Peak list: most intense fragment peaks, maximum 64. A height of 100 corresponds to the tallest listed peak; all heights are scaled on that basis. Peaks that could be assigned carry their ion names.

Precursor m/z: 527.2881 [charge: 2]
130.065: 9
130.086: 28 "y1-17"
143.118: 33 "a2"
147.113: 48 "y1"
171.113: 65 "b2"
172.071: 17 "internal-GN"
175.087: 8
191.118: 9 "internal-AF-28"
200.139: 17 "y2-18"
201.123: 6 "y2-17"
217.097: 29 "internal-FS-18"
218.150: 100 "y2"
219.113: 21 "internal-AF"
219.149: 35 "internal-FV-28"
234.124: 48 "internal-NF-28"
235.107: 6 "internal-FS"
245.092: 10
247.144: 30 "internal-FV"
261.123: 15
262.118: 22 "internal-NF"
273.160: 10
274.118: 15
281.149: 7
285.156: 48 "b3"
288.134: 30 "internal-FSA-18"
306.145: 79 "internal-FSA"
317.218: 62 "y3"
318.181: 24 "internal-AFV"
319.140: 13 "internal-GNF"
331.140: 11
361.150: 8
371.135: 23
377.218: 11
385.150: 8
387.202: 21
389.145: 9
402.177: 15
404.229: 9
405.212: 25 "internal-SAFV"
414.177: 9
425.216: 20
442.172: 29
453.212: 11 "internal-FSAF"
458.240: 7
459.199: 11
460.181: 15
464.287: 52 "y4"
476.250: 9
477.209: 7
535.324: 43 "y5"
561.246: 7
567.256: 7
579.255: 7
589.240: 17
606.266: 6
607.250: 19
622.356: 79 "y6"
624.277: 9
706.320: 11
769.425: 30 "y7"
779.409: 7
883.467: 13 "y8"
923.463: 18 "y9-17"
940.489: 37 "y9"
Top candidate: LGNFSAFVAK (99%)
Calculated mass: 1052.5655 Da
Mass error: -3.6 ppm
Intensity explained: 74%
From protein: Albumin (ALB, P35747)
Precursor neutral mass: 1052.562 Da

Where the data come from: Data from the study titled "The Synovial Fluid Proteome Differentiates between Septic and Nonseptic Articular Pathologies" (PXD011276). The sample analysed here came from Equus caballus. Sample details: material: synovial fluid; health: osteochondrosis; extract: ProteoMiner low-abundance protein enrichment, on-bead tryptic digest. Proteins were proteolysed with trypsin. Analysis was carried out on Q Exactive.